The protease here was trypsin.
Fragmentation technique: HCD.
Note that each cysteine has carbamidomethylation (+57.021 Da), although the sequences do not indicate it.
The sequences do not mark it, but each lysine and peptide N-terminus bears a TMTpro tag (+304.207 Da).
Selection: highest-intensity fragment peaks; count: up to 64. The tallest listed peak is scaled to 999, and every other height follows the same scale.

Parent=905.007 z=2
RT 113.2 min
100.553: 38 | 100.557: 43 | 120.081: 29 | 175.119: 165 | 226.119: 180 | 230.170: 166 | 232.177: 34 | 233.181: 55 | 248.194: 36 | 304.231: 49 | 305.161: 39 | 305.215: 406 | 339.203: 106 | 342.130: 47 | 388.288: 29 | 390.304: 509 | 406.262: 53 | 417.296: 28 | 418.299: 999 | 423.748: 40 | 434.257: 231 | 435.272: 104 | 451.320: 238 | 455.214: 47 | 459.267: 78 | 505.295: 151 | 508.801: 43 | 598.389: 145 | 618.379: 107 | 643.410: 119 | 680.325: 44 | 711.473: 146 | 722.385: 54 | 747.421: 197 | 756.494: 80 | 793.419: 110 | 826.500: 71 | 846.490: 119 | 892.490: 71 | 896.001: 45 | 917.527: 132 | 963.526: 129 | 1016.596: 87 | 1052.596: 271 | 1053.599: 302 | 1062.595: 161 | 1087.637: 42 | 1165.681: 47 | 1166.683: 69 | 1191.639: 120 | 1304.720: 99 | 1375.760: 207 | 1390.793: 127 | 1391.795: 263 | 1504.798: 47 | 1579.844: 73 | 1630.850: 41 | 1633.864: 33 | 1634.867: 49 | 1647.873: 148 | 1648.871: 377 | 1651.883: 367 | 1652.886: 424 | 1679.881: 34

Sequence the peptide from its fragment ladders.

The neutral mass is 1807.999 Da for the 2+ precursor at m/z 905.007.

The y series goes from the C-terminus, and its starting value is water plus a proton (19.018):
y1 175.119: +156.101 = R
y3 435.272: +260.153 = a gap that fits F + L/I (order open)
y(n) 722.385: +287.113 = a gap that fits T + W (order open)
y(n) 793.419: +71.034 = A
y(n) 892.490: +99.071 = V
y(n) 963.526: +71.036 = A
y(n) 1062.595: +99.069 = V
y(n) 1191.639: +129.044 = E
y(n) 1304.720: +113.081 = L/I
y(n) 1375.760: +71.040 = A
Difference between MH+ and the last y ion: 433.25 = E with the terminal +304.21

Here is the b series, read from the N-terminus and starting from a proton (1.007):
b1 434.257: +433.250 = E with the terminal +304.21
b2 505.295: +71.038 = A
b3 618.379: +113.084 = L/I
b4 747.421: +129.042 = E
b5 846.490: +99.069 = V
b6 917.527: +71.037 = A
b7 1016.596: +99.069 = V
b8 1087.637: +71.041 = A

Partial sequence: EALEVAVA[287.113][260.153]R. Any L could be I.

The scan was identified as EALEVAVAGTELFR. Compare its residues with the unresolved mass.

GTE accounts for the 287.113 gap (calc. 287.112).
LF accounts for the 260.153 gap (calc. 260.152).
Whole peptide: calculated 1808.000 Da, measured 1807.999.

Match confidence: near certain, 99%
Peak assignments: 120.081 immonium F, 175.119 y1, 305.161 y2-NH3, 305.215 tag ion, 406.262 a1, 434.257 b1, 435.272 y3, 505.295 b2, 618.379 b3, 722.385 y6, 747.421 b4, 793.419 y7, 846.490 b5, 892.490 y8, 896.001 precursor-H2O++, 917.527 b6, 963.526 y9, 1016.596 b7, 1062.595 y10, 1087.637 b8, 1191.639 y11, 1304.720 y12, 1375.760 y13
Likely also present: IPQLPEDLFK, charge 2, m/z 904.54; its peaks: 451.320 y1, 598.389 y2, 643.410 b3, 711.473 y3, 756.494 b4, 826.500 y4, 1052.596 y6, 1165.681 y7, 1390.793 y9